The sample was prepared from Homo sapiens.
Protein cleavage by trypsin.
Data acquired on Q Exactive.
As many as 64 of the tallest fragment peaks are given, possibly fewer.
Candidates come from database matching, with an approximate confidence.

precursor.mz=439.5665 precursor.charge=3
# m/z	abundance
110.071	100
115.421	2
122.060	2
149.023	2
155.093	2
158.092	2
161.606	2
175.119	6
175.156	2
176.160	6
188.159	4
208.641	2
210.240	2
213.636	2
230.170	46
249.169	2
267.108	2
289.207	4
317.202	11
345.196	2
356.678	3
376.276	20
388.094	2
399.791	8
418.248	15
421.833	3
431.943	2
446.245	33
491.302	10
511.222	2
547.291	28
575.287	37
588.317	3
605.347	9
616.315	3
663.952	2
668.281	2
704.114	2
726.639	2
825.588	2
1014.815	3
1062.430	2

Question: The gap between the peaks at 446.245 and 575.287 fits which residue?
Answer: The match is glutamate (E): gap 129.042, residue mass 129.043.

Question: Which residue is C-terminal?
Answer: Lysine, i.e. K.

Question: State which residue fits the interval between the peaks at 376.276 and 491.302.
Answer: The step is 115.026; aspartate (D) has residue mass 115.027 and matches it.

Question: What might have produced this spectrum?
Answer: [TMT6plex]-SEEHNDK[TMT6plex]
Confidence: confident

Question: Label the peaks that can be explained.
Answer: 376.276 = y1 | 491.302 = y2 | 605.347 = y3 | 317.202 = b1 | 446.245 = b2 | 575.287 = b3 | 356.678 = b4^2+ | 588.317 = y3-NH3 | 289.207 = a1 | 418.248 = a2 | 547.291 = a3 | 267.108 = internal EH | 110.071 = H immonium | 230.170 = whole tag

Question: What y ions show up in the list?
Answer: y1, y2 and y3.

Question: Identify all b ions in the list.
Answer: b1, b2, b3 and b4.